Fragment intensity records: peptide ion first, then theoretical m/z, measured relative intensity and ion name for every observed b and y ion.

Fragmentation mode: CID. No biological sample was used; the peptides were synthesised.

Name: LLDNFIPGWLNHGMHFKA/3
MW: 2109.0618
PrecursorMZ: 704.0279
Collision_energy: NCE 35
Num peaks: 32
218.150 11 y2+
227.175 106 b2+
317.163 6 y5++
342.202 68 b3+
365.218 44 y3+
414.203 14 y7++
456.245 54 b4+
471.224 44 y8++
502.277 66 y4+
527.766 28 y9++
603.314 224 b5+
620.806 50 y10++
633.318 43 y5+
649.317 97 y11++
690.339 308 y6+
697.843 354 y12++
716.398 55 b6+
739.383 14 b13++
754.385 999 y13++
813.451 18 b7+
827.919 242 y14++
870.472 12 b8+
941.441 59 y8+
946.967 37 b16++
1011.014 9 b17++
1054.525 23 y9+
1056.551 14 b9+
1169.635 4 b10+
1240.604 5 y10+
1297.626 2 y11+
1394.679 52 y12+
1420.737 1 b12+

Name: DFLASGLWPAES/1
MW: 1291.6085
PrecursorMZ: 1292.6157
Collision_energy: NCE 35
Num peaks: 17
376.187 3 b3+
403.182 39 y4+
447.224 10 b4+
534.256 7 b5+
589.262 130 y5+
591.277 14 b6+
702.346 12 y6+
704.361 137 b7+
759.367 39 y7+
846.399 91 y8+
890.441 999 b8+
917.436 29 y9+
987.493 26 b9+
1030.520 31 y10+
1058.531 65 b10+
1177.589 16 y11+
1187.573 298 b11+

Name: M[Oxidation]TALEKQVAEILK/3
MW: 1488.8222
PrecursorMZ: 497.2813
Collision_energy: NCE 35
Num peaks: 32
147.113 25 y1+
187.144 4 y3++
249.090 175 b2+
260.197 61 y2+
287.184 49 y5++
320.127 61 b3+
336.718 87 y6++
345.678 36 b6++
373.281 158 y3+
400.747 439 y7++
409.707 70 b7++
433.212 63 b4+
459.242 101 b8++
464.795 162 y8++
502.324 150 y4+
529.316 129 y9++
559.282 49 b10++
562.254 123 b5+
573.361 847 y5+
585.858 710 y10++
615.824 69 b11++
621.377 585 y11++
672.366 999 b12++
672.429 999 y6+
690.349 146 b6+
800.488 130 y7+
818.408 62 b7+
917.476 9 b8+
928.583 9 y8+
988.513 3 b9+
1057.625 2 y9+
1230.640 2 b11+

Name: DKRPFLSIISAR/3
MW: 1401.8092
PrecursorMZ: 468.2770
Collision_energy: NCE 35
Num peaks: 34
167.098 1 y3++
175.119 30 y1+
223.640 44 y4++
244.129 5 b2+
246.156 53 y2+
249.145 1 b4++
280.182 35 y5++
322.679 12 b5++
323.698 20 y6++
333.188 522 y3+
379.221 290 b6++
380.240 35 y7++
400.230 68 b3+
422.737 206 b7++
446.272 999 y4+
453.774 3 y8++
479.279 213 b8++
497.283 5 b4+
502.300 19 y9++
535.821 159 b9++
559.356 234 y5+
579.338 47 b10++
580.351 140 y10++
614.856 7 b11++
644.352 48 b5+
644.398 48 y11++
646.388 347 y6+
757.436 134 b6+
759.472 30 y7+
844.468 58 b7+
906.541 1 y8+
957.552 60 b8+
1003.594 1 y9+
1070.636 1 b9+

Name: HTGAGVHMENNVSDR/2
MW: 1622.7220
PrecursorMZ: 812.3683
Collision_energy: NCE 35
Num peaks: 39
239.114 65 b2+
290.146 5 y2+
296.135 12 b3+
367.172 48 b4+
377.178 93 y3+
396.185 4 b8++
417.191 3 y7++
424.194 29 b5+
476.246 41 y4+
482.711 1 y8++
517.727 1 b10++
523.262 181 b6+
551.241 165 y9++
574.749 20 b11++
590.289 61 y5+
600.775 14 y10++
624.283 48 b12++
629.286 41 y11++
660.321 171 b7+
664.804 82 y12++
693.315 691 y13++
704.332 274 y6+
725.312 57 b14++
743.839 999 y14++
791.362 151 b8+
833.375 287 y7+
920.404 158 b9+
964.415 470 y8+
1034.447 47 b10+
1101.474 949 y9+
1148.490 43 b11+
1200.543 83 y10+
1247.559 121 b12+
1257.564 251 y11+
1328.601 93 y12+
1334.591 16 b13+
1385.623 598 y13+
1449.618 292 b14+
1486.670 51 y14+

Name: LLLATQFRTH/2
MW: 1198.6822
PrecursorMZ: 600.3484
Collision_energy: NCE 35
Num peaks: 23
227.175 201 b2+
257.124 49 y2+
340.259 143 b3+
344.680 12 y5++
395.204 94 y6++
411.297 60 b4+
413.226 140 y3+
430.722 142 y7++
472.290 7 b8++
487.264 999 y8++
512.344 35 b5+
522.814 8 b9++
543.806 206 y9++
560.294 409 y4+
640.403 53 b6+
688.353 313 y5+
787.471 28 b7+
789.400 601 y6+
860.437 457 y7+
943.572 129 b8+
973.521 262 y8+
1044.620 200 b9+
1086.605 6 y9+

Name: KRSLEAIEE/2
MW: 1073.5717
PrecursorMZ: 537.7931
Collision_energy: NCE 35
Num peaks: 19
243.163 65 b4++
277.103 123 y2+
285.203 28 b2+
307.685 10 b5++
343.203 25 b6++
372.235 19 b3+
390.187 59 y3+
399.745 208 b7++
461.224 32 y4+
464.267 902 b8++
485.319 46 b4+
590.267 11 y5+
614.362 176 b5+
685.399 189 b6+
703.351 6 y6+
790.383 9 y7+
798.483 999 b7+
927.526 161 b8+
946.484 40 y8+

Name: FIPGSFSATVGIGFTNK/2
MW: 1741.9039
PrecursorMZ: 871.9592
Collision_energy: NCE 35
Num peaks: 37
261.156 7 y2+
261.160 7 b2+
358.213 33 b3+
362.203 6 y3+
415.234 17 b4+
418.237 2 y8++
502.266 7 b5+
504.280 5 y10++
509.272 22 y4+
547.796 5 y11++
566.293 38 y5+
621.330 10 y12++
649.334 9 b6+
679.377 17 y6+
693.357 159 y14++
736.366 140 b7+
736.399 140 y7+
741.883 999 y15++
798.425 47 y16++
807.404 120 b8+
835.467 47 y8+
908.451 12 b9+
936.515 27 y9+
1007.520 31 b10+
1007.552 31 y10+
1064.541 19 b11+
1094.584 24 y11+
1177.625 28 b12+
1234.647 17 b13+
1241.652 4 y12+
1328.684 43 y13+
1381.715 8 b14+
1385.706 99 y14+
1482.759 43 y15+
1482.763 43 b15+
1595.843 8 y16+
1596.806 29 b16+

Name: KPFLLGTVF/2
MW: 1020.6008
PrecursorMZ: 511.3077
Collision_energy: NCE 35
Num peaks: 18
166.086 289 y1+
226.155 45 b2+
265.155 235 y2+
300.199 3 b5++
366.202 15 y3+
373.223 30 b3+
379.234 30 b7++
423.224 123 y4+
428.768 201 b8++
486.307 159 b4+
536.308 108 y5+
599.392 282 b5+
649.392 30 y6+
656.413 32 b6+
757.461 442 b7+
796.460 47 y7+
856.529 999 b8+
893.513 2 y8+

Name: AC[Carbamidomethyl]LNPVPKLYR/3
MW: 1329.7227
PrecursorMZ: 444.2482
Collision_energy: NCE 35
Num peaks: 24
175.119 3 y1+
226.137 4 y3++
232.075 159 b2+
290.184 1 y4++
338.711 71 y5++
345.159 27 b3+
388.245 6 y6++
436.771 134 y7++
451.266 6 y3+
459.202 26 b4+
493.793 162 y8++
497.281 2 b9++
550.335 999 y9++
556.255 31 b5+
578.813 1 b10++
579.361 4 y4+
630.350 117 y10++
655.323 10 b6+
676.414 119 y5+
752.376 1 b7+
775.482 1 y6+
872.535 20 y7+
986.578 1 y8+
993.555 1 b9+

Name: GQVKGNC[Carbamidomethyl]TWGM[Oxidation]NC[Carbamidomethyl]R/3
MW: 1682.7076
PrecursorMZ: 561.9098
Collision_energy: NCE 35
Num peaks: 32
175.119 87 y1+
186.087 50 b2+
207.129 16 b4++
225.100 5 y3++
285.156 48 b3+
298.618 16 y4++
327.128 166 y5++
335.150 61 y2+
372.677 59 b7++
413.251 43 b4+
420.168 469 y6++
423.200 130 b8++
449.193 147 y3+
470.272 110 b5+
470.692 110 y7++
516.240 541 b9++
550.707 230 y8++
584.315 53 b6+
596.228 128 y4+
618.268 262 b11++
636.239 66 y10++
653.249 999 y5+
675.290 72 b12++
700.287 120 y11++
744.346 85 b7+
749.821 128 y12++
755.305 29 b13++
839.329 470 y6+
845.393 223 b8+
940.376 20 y7+
1031.473 46 b9+
1088.494 9 b10+

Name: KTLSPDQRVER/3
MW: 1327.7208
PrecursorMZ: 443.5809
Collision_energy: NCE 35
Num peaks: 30
152.584 1 y2++
172.121 1 b3++
175.119 78 y1+
202.119 1 y3++
215.637 7 b4++
230.150 13 b2+
264.163 2 b5++
304.162 11 y2+
321.676 1 b6++
344.198 999 y5++
385.706 6 b7++
401.712 11 y6++
403.230 29 y3+
430.266 19 b4+
450.238 89 y7++
463.756 6 b8++
493.754 205 y8++
513.291 55 b9++
527.319 4 b5+
550.296 925 y9++
559.331 3 y4+
577.812 54 b10++
642.346 911 b6+
687.390 18 y5+
770.404 1 b7+
802.417 1 y6+
899.469 2 y7+
926.505 3 b8+
986.501 1 y8+
1025.574 1 b9+

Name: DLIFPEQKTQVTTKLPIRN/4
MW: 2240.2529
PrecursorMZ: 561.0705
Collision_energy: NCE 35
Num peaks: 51
201.627 101 y3++
229.118 173 b2+
247.497 2 y6+++
250.153 4 y4++
281.180 1 y7+++
289.162 2 y2+
306.695 2 y5++
342.202 95 b3+
370.742 2 y6++
390.572 2 y10+++
402.246 7 y3+
421.266 4 y7++
424.254 4 y11+++
466.952 4 y12+++
471.790 15 y8++
486.263 6 b8++
489.271 34 b4+
499.299 37 y4+
536.787 9 b9++
581.661 40 b15+++
585.354 666 y10++
600.817 7 b10++
612.383 10 y5+
650.351 8 b11++
651.707 7 b17+++
671.721 999 y17+++
699.925 7 y12++
703.740 12 b18+++
709.416 11 y18+++
715.366 6 b6+
740.478 5 y6+
751.398 4 b13++
763.954 10 y13++
815.446 29 b14++
828.476 3 y14++
841.525 2 y7+
843.425 3 b7+
871.988 4 b15++
877.002 13 y15++
920.514 1 b16++
942.573 1 y8+
950.536 2 y16++
971.520 1 b8+
1007.078 1 y17++
1041.641 1 y9+
1063.620 1 y18++
1072.567 1 b9+
1200.626 1 b10+
1270.748 1 y11+
1299.694 1 b11+
1400.742 1 b12+

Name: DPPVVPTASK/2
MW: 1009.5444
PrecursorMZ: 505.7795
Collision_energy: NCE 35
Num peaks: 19
147.113 2 y1+
213.087 199 b2+
234.145 16 y2+
252.145 12 y5++
305.182 11 y3+
310.140 68 b3+
351.213 6 y7++
399.740 878 y8++
406.230 21 y4+
409.208 142 b4+
448.266 184 y9++
602.351 213 y6+
605.329 9 b6+
701.419 118 y7+
706.377 11 b7+
777.414 37 b8+
798.472 999 y8+
864.446 26 b9+
895.525 2 y9+